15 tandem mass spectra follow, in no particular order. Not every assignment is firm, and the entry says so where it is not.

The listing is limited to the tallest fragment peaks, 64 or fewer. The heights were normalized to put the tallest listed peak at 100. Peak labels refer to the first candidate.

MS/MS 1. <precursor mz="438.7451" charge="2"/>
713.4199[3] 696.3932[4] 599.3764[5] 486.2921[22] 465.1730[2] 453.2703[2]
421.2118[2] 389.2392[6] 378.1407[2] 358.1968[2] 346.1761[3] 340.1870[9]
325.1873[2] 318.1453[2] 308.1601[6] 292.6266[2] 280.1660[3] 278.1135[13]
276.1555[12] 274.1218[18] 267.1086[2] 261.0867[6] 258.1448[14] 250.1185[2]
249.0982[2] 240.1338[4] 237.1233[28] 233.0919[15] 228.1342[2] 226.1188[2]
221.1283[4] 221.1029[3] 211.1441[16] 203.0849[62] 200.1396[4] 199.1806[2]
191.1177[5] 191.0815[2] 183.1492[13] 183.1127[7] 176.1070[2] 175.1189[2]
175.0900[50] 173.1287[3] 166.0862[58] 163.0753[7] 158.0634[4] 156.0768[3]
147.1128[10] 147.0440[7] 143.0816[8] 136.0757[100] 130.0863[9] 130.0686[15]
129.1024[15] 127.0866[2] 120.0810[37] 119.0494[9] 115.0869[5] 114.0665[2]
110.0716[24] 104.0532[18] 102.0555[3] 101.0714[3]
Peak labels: 147.1128 = y1 +K | 276.1555 = y2 +E | 389.2392 = y3 +L | 486.2921 = y4 +P | 599.3764 = y5 +L | 713.4199 = y6 +N | 278.1135 = b2 +YN | 129.1024 = y1-H2O | 130.0863 = y1-NH3 | 258.1448 = y2-H2O | 696.3932 = y6-NH3 | 261.0867 = b2-NH3 | 250.1185 = a2 | 325.1873 = internal-NLP | 340.1870 = internal-PLE | 453.2703 = internal-LPLE | 102.0555 = immonium E | 136.0757 = immonium Y
Match: YNLPLEK - 99%
Formula: C41H65N9O12
Error: +0.4 ppm
Explained intensity: 33%
Backbone bonds with an ion: 6 of 6

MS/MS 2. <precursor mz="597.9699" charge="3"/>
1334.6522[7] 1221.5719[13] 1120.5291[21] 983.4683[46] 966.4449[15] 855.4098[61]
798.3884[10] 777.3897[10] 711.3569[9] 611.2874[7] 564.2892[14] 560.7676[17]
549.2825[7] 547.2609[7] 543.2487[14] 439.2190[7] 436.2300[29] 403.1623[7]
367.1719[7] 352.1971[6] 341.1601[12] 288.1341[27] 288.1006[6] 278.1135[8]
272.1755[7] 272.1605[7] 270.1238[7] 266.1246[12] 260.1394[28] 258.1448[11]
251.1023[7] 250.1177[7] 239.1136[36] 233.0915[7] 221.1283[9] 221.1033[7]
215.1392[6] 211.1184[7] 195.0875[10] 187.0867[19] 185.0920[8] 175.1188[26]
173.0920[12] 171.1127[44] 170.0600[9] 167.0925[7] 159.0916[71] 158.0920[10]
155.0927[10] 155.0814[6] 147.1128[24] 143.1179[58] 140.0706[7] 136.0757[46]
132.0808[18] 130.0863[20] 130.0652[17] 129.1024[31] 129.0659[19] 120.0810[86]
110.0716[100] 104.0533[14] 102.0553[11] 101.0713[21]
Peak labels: 175.1188 = y1 +R | 436.2300 = y4 +GGF | 564.2892 = y5 +Q | 711.3569 = y6 +F | 798.3884 = y7 +S | 855.4098 = y8 +G | 983.4683 = y9 +Q | 1120.5291 = y10 +H | 560.7676 = y10²⁺ | 1221.5719 = y11 +T | 611.2874 = y11²⁺ | 1334.6522 = y12 +L | 171.1127 = b2 +VA | 272.1605 = b3 +T | 158.0920 = y1-NH3 | 547.2609 = y5-NH3 | 966.4449 = y9-NH3 | 143.1179 = a2 | 155.0814 = internal-AT-H2O | 173.0920 = internal-AT | 211.1184 = internal-TH-CO | 215.1392 = internal-LT | 221.1033 = internal-TH-H2O | 239.1136 = internal-TH | 260.1394 = internal-TW-CO | 266.1246 = internal-HQ | 270.1238 = internal-TW-H2O | 288.1341 = internal-TW | 352.1971 = internal-LTH | 367.1719 = internal-THQ | 101.0713 = immonium Q | 110.0716 = immonium H | 120.0810 = immonium F | 159.0916 = immonium W
Match: VATWLTHQGSFQGGFR - 99%
Formula: C82H118N24O22
Error: +1.5 ppm
Explained intensity: 68%
Backbone bonds with an ion: 12 of 15

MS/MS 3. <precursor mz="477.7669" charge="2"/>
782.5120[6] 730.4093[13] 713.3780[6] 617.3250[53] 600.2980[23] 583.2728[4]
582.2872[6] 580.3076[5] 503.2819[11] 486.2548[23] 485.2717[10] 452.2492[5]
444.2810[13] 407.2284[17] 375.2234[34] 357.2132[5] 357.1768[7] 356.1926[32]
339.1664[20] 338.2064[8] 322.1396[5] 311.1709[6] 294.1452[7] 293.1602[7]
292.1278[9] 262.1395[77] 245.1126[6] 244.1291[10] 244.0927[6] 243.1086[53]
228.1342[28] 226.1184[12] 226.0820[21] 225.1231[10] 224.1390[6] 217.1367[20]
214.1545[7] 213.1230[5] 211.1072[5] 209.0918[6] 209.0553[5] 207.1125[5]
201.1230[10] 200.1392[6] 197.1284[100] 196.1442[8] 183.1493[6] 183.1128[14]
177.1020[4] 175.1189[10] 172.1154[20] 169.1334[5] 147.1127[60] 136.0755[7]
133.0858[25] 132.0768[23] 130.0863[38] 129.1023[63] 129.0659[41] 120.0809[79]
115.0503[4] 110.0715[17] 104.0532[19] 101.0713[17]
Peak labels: 147.1127 = y1 +K | 262.1395 = y2 +D | 375.2234 = y3 +I | 503.2819 = y4 +Q | 617.3250 = y5 +N | 730.4093 = y6 +L | 225.1231 = b2 +(pyro)-QI | 338.2064 = b3 +L | 452.2492 = b4 +N | 580.3076 = b5 +Q | 129.1023 = y1-H2O | 130.0863 = y1-NH3 | 244.1291 = y2-H2O | 245.1126 = y2-NH3 | 357.2132 = y3-H2O | 485.2717 = y4-H2O | 486.2548 = y4-NH3 | 600.2980 = y5-NH3 | 713.3780 = y6-NH3 | 207.1125 = b2-H2O | 197.1284 = a2 | 200.1392 = internal-LN-CO | 228.1342 = internal-LN | 243.1086 = internal-NQ | 356.1926 = internal-LNQ | 357.1768 = internal-QID | 101.0713 = immonium Q
Match: (pyro)-QILNQIDK - 99%
Formula: C42H71N11O14
Error: +1.1 ppm
Explained intensity: 59%
Backbone bonds with an ion: 6 of 7
From protein: Alpha-2-HS-glycoprotein (Ahsg, P24090)
Location: 58-65

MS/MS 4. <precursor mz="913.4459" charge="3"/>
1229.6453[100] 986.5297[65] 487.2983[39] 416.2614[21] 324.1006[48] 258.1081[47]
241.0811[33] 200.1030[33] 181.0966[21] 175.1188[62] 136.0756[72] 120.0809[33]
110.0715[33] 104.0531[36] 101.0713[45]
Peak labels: 175.1188 = y1 +R | 416.2614 = y3 +QL | 487.2983 = y4 +A | 986.5297 = y8 | 1229.6453 = y11 +GSV | 324.1006 = b2 +YC(cam) | 200.1030 = internal-AQ | 258.1081 = internal-QE | 101.0713 = immonium Q | 104.0531 = immonium M | 136.0756 = immonium Y
Match: YC(cam)MQLAQIQEMIGSVEEQLAQLR - 90%
Formula: C116H192N32O38S3
Error: -2.9 ppm
Explained intensity: 83%
Backbone bonds with an ion: 6 of 22

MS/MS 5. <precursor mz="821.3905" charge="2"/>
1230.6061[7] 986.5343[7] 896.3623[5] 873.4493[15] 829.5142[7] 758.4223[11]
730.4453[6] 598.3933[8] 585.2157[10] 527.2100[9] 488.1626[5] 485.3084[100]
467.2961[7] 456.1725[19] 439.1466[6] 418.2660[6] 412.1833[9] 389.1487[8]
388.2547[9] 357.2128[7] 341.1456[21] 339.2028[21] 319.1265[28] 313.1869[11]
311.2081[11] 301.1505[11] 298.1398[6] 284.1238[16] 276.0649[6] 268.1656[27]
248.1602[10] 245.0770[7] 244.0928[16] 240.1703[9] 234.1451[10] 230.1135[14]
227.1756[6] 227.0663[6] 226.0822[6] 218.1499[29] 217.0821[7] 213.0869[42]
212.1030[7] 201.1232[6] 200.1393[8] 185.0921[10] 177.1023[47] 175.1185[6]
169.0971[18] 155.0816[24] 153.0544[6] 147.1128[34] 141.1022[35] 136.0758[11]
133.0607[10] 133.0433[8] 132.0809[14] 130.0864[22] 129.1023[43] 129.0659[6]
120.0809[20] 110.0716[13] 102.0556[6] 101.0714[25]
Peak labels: none made
Match: not identified

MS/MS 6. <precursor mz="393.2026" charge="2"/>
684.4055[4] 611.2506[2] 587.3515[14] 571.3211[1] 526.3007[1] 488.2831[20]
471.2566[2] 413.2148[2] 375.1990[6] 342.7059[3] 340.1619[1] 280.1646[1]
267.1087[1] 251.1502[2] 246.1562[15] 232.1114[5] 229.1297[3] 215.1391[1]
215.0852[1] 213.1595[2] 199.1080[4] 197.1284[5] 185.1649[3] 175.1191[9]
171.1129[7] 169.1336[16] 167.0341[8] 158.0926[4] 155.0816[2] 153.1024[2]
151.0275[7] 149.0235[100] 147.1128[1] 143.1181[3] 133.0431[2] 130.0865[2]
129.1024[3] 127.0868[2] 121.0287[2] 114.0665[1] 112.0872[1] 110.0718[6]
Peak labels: none made
Match: unknown

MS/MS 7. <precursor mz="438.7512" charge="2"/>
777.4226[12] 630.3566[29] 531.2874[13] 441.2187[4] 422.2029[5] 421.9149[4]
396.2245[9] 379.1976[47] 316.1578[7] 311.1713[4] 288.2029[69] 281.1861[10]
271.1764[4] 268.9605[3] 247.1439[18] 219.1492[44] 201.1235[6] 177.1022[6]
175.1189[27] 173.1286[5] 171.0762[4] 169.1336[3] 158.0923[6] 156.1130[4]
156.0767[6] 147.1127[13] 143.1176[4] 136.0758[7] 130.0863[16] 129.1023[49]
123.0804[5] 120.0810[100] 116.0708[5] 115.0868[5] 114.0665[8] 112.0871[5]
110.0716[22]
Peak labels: none made
Match: none found

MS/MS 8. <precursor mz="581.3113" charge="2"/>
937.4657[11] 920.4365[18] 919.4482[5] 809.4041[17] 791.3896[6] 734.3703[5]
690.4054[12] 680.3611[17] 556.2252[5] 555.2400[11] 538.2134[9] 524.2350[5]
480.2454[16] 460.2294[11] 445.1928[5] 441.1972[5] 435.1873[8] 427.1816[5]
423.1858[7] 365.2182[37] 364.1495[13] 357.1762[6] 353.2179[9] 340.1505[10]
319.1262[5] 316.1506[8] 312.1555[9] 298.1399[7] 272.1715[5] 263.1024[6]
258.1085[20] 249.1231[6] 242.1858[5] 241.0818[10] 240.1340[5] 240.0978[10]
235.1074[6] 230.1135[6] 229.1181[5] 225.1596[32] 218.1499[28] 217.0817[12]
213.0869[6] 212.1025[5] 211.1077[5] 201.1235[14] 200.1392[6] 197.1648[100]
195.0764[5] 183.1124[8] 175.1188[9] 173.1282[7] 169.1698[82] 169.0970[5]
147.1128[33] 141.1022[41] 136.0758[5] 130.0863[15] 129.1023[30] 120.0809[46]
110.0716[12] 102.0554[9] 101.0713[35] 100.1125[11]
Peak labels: none made
Match: unassigned

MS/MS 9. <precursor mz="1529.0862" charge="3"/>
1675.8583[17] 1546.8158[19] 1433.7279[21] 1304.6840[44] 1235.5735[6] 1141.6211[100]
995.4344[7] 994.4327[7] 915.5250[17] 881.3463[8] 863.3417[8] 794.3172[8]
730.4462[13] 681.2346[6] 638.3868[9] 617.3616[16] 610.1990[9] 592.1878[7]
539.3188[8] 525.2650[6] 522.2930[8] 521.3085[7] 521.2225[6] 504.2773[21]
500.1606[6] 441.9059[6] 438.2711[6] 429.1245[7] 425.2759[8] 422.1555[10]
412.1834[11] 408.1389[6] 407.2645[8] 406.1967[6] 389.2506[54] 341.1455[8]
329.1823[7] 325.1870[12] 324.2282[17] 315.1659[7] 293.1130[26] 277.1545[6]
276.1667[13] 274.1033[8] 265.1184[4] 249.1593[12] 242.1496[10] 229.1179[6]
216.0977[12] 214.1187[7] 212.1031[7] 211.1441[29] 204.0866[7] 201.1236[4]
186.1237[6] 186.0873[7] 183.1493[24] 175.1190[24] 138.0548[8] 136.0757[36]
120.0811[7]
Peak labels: 175.1190 = y1 +R | 276.1667 = y2 +T | 389.2506 = y3 +L | 504.2773 = y4 +D | 617.3616 = y5 +L | 730.4462 = y6 +I | 915.5250 = y8 +NA | 1141.6211 = y10 +PE | 1304.6840 = y11 +Y | 1433.7279 = y12 +E | 1546.8158 = y13 +L | 1675.8583 = y14 +E | 277.1545 = b2 +IY | 406.1967 = b3 +E | 521.2225 = b4 +D | 794.3172 = b7 +SDA | 881.3463 = b8 +S | 994.4327 = b9 +L | 1235.5735 = b11 +QL | 186.1237 = y3-H2O²⁺ | 863.3417 = b8-H2O | 249.1593 = a2 | 183.1493 = internal-PL-CO | 186.0873 = internal-QG | 201.1236 = internal-SL | 211.1441 = internal-PL | 212.1031 = internal-NP | 214.1187 = internal-NV | 216.0977 = internal-TN | 229.1179 = internal-EV | 242.1496 = internal-LQ | 265.1184 = internal-YE-CO | 274.1033 = internal-SDA | 293.1130 = internal-YE | 315.1659 = internal-TNV | 324.2282 = internal-PLL | 325.1870 = internal-NPL | 329.1823 = internal-SLQ | 341.1455 = internal-PEN | 408.1389 = internal-YED | 412.1834 = internal-PENA | 422.1555 = internal-YEE | 425.2759 = internal-PLLT | 438.2711 = internal-NPLL | 525.2650 = internal-PENAI | 539.3188 = internal-PLLTN | 638.3868 = internal-PLLTNV | 120.0811 = immonium F | 136.0757 = immonium Y | 995.4344 = b9 isotope
Match: IYEDSDASLQLQGFYEEVANPLLTNVELEYPENAILDLTR - 90%
Formula: C205H314N48O71
Error: -1.5 ppm
Explained intensity: 90%
Backbone bonds with an ion: 19 of 39
From protein: Inter-alpha-trypsin inhibitor heavy chain H3 (Itih3, Q63416)
Location: 450-489

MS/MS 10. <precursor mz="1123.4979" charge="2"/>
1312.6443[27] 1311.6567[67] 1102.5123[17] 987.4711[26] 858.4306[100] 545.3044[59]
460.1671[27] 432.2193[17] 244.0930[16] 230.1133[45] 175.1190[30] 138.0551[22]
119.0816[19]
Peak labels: 175.1190 = y1 +R | 432.2193 = y3 +QE | 545.3044 = y4 +L | 858.4306 = y7 +PTD | 987.4711 = y8 +E | 1311.6567 = y11 +PLN | 230.1133 = b2 +TQ | 460.1671 = b4 +DD | 244.0930 = internal-QD
Match: TQDDLSDC(cam)PLNEPTDLQER - 90%
Formula: C90H144N26O39S
Error: +0.3 ppm
Explained intensity: 82%
Backbone bonds with an ion: 8 of 18
From protein: RCG27497 (Cyssl1, A6K7F5)
Location: 100-118

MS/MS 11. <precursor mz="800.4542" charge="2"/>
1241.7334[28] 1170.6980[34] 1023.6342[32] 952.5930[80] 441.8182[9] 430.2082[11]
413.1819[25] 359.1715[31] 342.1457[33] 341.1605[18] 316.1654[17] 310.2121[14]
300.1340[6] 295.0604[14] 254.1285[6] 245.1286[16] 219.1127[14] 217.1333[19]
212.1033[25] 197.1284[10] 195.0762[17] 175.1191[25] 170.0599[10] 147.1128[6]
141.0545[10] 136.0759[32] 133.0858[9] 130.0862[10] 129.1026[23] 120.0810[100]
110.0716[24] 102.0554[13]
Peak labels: 175.1191 = y1 +R | 952.5930 = y9 | 1023.6342 = y10 +A | 1170.6980 = y11 +F | 1241.7334 = y12 +A | 212.1033 = b2 +NP | 359.1715 = b3 +F | 430.2082 = b4 +A | 195.0762 = b2-NH3 | 341.1605 = b3-H2O | 342.1457 = b3-NH3 | 413.1819 = b4-NH3 | 197.1284 = internal-PV | 217.1333 = internal-PF-CO | 219.1127 = internal-FA | 245.1286 = internal-PF | 310.2121 = internal-PVL | 316.1654 = internal-PFA | 120.0810 = immonium F
Match: NPFAFAPVLLNVAAR - 90%
Formula: C76H118N20O18
Error: +0.3 ppm
Explained intensity: 76%
Backbone bonds with an ion: 6 of 14
From protein: Afamin (Afm, P36953)
Location: 170-184

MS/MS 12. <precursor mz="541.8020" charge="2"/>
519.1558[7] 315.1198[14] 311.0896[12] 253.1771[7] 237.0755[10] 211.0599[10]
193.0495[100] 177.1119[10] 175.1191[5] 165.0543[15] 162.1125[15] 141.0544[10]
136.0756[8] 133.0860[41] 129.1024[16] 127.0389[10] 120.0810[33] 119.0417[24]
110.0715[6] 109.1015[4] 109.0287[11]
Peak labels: none made
Match: no reliable match

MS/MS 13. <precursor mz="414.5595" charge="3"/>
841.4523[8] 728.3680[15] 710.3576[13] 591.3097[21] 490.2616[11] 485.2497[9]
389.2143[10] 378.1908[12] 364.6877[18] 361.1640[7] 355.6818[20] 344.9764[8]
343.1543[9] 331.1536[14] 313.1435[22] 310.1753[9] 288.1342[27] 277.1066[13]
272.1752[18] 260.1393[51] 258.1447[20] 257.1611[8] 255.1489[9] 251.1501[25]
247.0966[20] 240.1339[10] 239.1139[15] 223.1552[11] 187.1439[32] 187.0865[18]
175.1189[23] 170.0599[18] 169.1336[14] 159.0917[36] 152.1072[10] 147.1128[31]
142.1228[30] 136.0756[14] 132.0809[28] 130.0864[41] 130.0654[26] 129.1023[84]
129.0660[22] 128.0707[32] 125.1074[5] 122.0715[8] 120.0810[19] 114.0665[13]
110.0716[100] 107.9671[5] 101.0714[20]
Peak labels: 147.1128 = y1 +K | 389.2143 = y3 +NQ | 490.2616 = y4 +T | 591.3097 = y5 +T | 728.3680 = y6 +H | 364.6877 = y6²⁺ | 841.4523 = y7 +L | 129.1023 = y1-H2O | 130.0864 = y1-NH3 | 257.1611 = y2-H2O | 258.1447 = y2-NH3 | 710.3576 = y6-H2O | 355.6818 = y6-H2O²⁺ | 187.1439 = a2 | 101.0714 = immonium Q | 110.0716 = immonium H | 159.0917 = immonium W
Match: LTWLHTTNQK - 98%
Formula: C56H88N16O16
Error: +0.2 ppm
Explained intensity: 46%
Backbone bonds with an ion: 6 of 9
From protein: CD48 antigen (Cd48, P10252)
Location: 54-63

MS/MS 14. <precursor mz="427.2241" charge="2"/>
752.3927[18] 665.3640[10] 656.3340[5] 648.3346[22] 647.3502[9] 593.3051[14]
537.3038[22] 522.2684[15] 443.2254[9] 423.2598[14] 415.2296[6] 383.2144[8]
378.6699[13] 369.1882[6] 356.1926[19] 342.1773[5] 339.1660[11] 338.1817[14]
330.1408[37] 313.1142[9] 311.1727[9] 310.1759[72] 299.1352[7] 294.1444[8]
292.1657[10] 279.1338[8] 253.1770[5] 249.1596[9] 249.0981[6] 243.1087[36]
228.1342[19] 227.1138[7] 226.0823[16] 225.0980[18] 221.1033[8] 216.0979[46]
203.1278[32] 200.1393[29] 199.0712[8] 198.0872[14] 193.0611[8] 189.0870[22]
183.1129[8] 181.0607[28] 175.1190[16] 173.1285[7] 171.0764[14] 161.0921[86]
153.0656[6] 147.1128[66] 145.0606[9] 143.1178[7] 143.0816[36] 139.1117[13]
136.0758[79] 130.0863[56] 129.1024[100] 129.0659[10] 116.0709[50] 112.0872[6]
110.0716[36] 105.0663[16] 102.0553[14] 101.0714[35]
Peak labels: 147.1128 = y1 +K | 310.1759 = y2 +Y | 423.2598 = y3 +L | 537.3038 = y4 +N | 665.3640 = y5 +Q | 752.3927 = y6 +S | 189.0870 = b2 +TS | 129.1024 = y1-H2O | 130.0863 = y1-NH3 | 292.1657 = y2-H2O | 648.3346 = y5-NH3 | 171.0764 = b2-H2O | 299.1352 = b3-H2O | 161.0921 = a2 | 330.1408 = internal-SQN | 356.1926 = internal-QNL | 443.2254 = internal-SQNL | 101.0714 = immonium Q | 136.0758 = immonium Y
Match: TSQNLYK - 75%

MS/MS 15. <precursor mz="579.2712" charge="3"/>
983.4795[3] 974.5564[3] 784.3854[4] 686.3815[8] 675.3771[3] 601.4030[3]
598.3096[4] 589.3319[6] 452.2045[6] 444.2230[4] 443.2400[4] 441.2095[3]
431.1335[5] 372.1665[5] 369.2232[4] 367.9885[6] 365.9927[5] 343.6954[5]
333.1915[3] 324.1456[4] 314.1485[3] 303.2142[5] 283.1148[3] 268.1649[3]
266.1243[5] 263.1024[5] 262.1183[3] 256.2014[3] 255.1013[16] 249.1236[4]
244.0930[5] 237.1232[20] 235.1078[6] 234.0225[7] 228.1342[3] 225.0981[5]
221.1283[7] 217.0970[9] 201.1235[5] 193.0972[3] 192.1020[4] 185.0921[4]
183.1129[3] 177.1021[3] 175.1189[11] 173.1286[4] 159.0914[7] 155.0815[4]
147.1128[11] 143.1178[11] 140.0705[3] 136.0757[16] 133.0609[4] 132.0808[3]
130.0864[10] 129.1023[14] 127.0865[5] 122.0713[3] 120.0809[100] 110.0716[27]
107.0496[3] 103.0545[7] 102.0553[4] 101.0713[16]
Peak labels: 147.1128 = y1 +K | 333.1915 = y2 +W | 598.3096 = y4 +HQ | 784.3854 = y5 +W | 983.4795 = y7 +AQ | 263.1024 = b2 +FD | 129.1023 = y1-H2O | 130.0864 = y1-NH3 | 443.2400 = y3-H2O | 444.2230 = y3-NH3 | 235.1078 = a2 | 452.2045 = internal-QWH | 101.0713 = immonium Q | 110.0716 = immonium H | 120.0809 = immonium F | 159.0914 = immonium W
Match: FDQTFNAQWHQWK - 90%
Formula: C82H106N22O21
Error: +0.9 ppm
Explained intensity: 46%
Backbone bonds with an ion: 6 of 12
From protein: Procathepsin L (Ctsl, P07154)
Location: 21-33

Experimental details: The sample analysed here came from Rattus norvegicus. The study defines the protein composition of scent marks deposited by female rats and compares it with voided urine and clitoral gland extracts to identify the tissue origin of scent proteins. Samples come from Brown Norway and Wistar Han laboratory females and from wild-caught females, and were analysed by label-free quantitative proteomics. Proteolytic enzyme: trypsin.